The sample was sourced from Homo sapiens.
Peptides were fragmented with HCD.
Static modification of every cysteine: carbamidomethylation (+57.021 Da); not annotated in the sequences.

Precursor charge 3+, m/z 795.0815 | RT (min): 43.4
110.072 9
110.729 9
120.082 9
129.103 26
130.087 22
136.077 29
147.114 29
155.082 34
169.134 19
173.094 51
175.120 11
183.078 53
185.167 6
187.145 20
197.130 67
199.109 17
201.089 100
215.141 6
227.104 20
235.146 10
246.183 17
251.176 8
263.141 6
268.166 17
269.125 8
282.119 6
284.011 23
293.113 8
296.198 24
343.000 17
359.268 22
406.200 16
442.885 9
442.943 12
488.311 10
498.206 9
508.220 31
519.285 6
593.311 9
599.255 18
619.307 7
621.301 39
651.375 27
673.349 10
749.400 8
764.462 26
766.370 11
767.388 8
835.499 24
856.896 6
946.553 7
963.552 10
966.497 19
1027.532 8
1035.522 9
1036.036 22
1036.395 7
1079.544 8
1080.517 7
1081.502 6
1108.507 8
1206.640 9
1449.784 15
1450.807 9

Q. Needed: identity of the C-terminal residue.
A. K, lysine.

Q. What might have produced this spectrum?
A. EAIPEGSHIKDNEQALYELVK, high

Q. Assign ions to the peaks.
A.
147.114	y1
246.183	y2
359.268	y3
488.311	y4
651.375	y5
764.462	y6
835.499	y7
963.552	y8
1206.640	y10
201.089	b2
129.103	y1-H2O
130.087	y1-NH3
183.078	b2-H2O
173.094	a2
199.109	internal PE-CO
227.104	internal PE
282.119	internal GSH
293.113	internal YE
406.200	internal LYE
508.220	internal PEGSH
519.285	internal LYEL
621.301	internal PEGSHI
110.072	imm H
136.077	imm Y

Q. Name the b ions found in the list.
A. b2.

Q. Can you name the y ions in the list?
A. y1, y2, y3, y4, y5, y6, y7, y8 and y10.

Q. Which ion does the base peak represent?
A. The ion at m/z 201.089 is b2, corresponding to the first 2 residues (EA), charge 1+.